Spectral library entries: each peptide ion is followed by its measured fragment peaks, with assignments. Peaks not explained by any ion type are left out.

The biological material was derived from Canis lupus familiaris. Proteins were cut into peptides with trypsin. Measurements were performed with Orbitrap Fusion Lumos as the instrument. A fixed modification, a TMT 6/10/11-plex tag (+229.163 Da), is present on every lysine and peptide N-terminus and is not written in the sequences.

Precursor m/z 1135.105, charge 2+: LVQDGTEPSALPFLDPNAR
175.119 8 y_1
212.103 4 internal-PN
230.170 17 cleaved tag
256.129 2 internal-PSA
283.141 3 internal-PNA
315.259 7 a_1
343.172 2 y_3-17
343.254 18 b_1
414.326 4 a_2
440.225 10 y_4-17
442.323 15 b_2
457.252 100 y_4
473.239 4 internal-PFLD
542.392 2 a_3
555.249 3 y_5-17
570.382 5 b_3
685.410 16 b_4
742.430 3 b_5
843.481 6 b_6
929.484 7 y_8
972.523 10 b_7
1209.636 4 b_10-18
1227.646 7 b_10
1297.695 7 y_12
1340.734 5 b_11
1584.812 4 y_15
How sure: 0.99

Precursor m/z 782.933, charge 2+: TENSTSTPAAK
230.170 64 cleaved tag
303.223 12 a_1
331.218 19 b_1
376.276 44 y_1
432.266 10 a_2
447.313 25 y_2
460.260 28 b_2
518.350 5 y_3
546.309 8 a_3
574.304 21 b_3
615.403 100 y_4
633.342 9 a_4
661.336 19 b_4
716.450 14 y_5
734.390 11 a_5
744.378 5 b_5-18
762.384 18 b_5
803.484 21 y_6
821.423 7 a_6
831.406 11 b_6-18
849.416 32 b_6
904.532 8 y_7
922.469 19 a_7
932.453 18 b_7-18
950.463 40 b_7
991.566 9 y_8
1105.606 10 y_9
1118.554 11 b_9
1161.602 4 a_10
1189.591 11 b_10
1234.652 7 y_10
How sure: 0.99

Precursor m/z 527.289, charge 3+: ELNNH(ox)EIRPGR
158.092 13 y_1-17
175.119 33 y_1
230.170 100 cleaved tag
329.193 68 y_3
359.213 43 b_1
468.267 17 y_4-17
472.296 16 b_2
581.352 19 y_5-17
586.342 24 b_3
611.327 18 y_10(2+)
626.338 14 b_8(2+)
700.381 18 b_4
853.432 13 b_5
How sure: 0.90